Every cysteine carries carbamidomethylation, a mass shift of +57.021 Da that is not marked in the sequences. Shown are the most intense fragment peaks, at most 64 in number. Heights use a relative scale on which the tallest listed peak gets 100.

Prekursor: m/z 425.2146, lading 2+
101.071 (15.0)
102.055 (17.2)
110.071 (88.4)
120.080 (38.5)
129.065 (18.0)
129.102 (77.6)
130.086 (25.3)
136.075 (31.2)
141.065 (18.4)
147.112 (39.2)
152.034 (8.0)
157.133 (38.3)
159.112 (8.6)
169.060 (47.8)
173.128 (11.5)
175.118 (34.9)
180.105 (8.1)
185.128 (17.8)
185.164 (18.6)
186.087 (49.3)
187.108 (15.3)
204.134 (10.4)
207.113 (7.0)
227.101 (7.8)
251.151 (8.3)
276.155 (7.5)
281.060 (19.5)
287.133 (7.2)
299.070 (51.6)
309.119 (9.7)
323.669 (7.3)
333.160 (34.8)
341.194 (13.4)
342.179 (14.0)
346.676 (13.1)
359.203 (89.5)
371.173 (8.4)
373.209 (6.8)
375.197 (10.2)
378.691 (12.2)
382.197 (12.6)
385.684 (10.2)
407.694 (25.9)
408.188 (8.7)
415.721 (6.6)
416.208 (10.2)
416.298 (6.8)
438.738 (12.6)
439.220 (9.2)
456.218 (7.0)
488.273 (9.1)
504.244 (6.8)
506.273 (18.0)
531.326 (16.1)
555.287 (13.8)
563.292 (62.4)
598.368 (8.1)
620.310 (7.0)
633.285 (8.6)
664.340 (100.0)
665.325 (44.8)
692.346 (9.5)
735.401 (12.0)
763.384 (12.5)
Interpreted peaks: 101.071 -> immonium Q; 120.080 -> immonium F; 169.060 -> b2-NH3; 175.118 -> y1; 186.087 -> b2; 287.133 -> b3; 323.669 -> y6-H2O^2; 341.194 -> y3-H2O; 342.179 -> y3-NH3; 359.203 -> y3; 416.208 -> p-H2O^2; 506.273 -> y4; 563.292 -> y5; 664.340 -> y6
Possible identities:
- GQTGFPSR | near certain, 99%
Backbone bonds with an ion: 5 of 7 | Protein: Eukaryotic translation initiation factor 4B (Eif4b, G3IH96) | Observed mass: 848.415 Da

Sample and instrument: The biological material was derived from Cricetulus griseus. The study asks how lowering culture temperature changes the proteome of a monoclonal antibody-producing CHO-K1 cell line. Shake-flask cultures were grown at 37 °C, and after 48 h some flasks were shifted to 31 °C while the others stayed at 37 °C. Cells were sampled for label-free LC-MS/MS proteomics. Sample conditions: strain: CHO-K1 (monoclonal antibody producing); material: cells; medium: SFM-II; treatment: temperature shift to 31 °C. Peptides were produced with trypsin as the protease. MS/MS on Orbitrap Eclipse, fragmentation by HCD.